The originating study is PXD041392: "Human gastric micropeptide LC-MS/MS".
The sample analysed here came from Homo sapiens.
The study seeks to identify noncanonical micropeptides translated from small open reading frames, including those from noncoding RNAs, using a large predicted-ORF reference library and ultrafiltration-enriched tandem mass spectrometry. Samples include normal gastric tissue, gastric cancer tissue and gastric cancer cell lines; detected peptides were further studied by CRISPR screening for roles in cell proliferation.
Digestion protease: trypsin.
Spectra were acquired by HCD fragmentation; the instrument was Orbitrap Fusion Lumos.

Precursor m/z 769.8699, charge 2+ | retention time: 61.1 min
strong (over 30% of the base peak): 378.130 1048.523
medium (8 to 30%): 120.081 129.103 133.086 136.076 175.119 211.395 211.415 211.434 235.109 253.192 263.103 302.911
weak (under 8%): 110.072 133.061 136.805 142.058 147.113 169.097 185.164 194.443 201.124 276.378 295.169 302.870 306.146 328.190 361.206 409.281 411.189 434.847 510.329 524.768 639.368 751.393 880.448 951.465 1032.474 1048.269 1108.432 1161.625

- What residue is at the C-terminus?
  That is arginine (R).

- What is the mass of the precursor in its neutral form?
  1537.725 Da, calculated as (m/z − 1.00728) × 2.

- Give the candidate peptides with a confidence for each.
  {"DFDIPAEFSGVWR": "confident"}

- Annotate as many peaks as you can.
  immonium F = 120.08, internal PA = 169.10, y1 = 175.12, a2 = 235.11, b2 = 263.10, b3 = 378.13, y9++ = 524.77, y6 = 751.39, y7 = 880.45, y8 = 951.47, y9 = 1048.52, y10 = 1161.63

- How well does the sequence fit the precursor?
  Computed m/z 769.8673, giving +3.3 ppm error.

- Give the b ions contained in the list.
  b2 and b3.

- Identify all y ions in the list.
  y1, y6, y7, y8, y9 and y10.